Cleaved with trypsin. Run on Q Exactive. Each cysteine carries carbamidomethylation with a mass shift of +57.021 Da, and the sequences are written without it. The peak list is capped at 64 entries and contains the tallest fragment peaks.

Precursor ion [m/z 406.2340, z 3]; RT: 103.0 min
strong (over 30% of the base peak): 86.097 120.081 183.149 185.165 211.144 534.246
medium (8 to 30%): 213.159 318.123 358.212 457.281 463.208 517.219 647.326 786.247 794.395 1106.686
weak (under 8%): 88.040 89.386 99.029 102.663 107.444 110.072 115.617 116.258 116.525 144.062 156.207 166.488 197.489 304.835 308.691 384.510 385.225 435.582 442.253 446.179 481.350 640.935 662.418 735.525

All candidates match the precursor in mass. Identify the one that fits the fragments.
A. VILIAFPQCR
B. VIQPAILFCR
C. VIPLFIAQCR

Option C, VIPLFIAQCR. The number of matched b and y ions is 2 for A, 1 for B and 5 for C.

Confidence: 0.99
Peak identities: y3 at 463.21, y4 at 534.25, y5 at 647.33, y6 at 794.40, b2 at 213.16, y2-17 at 318.12, y3-17 at 446.18, y4-17 at 517.22, a2 at 185.17, internal IP-28 at 183.15, internal IP at 211.14, internal PLF at 358.21, immonium L/I at 86.10, immonium F at 120.08